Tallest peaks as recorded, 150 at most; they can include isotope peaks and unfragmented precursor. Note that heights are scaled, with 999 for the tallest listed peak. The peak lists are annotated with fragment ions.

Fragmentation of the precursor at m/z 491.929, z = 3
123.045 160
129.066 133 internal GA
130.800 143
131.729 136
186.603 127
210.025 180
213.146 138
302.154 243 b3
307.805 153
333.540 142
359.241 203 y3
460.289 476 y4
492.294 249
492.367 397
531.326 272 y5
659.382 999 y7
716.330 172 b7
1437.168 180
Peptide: MGLAEDVVGAATAIR [fairly high]
Modified residues: none | Elemental formula: C62H108N18O21S | Calculated monoisotopic mass: 1472.7657 Da | Share of listed intensity explained: 55% | Organism: Chlamydomonas reinhardtii | Observed mass: 1472.765 Da | Stretches of unproven order: M1-L3, A4-V7, G9-A10, A13-R15

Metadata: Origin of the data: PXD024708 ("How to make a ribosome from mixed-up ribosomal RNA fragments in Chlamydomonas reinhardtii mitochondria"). Origin (species): Chlamydomonas reinhardtii. Peptides were produced with trypsin as the protease. The instrument was Q Exactive.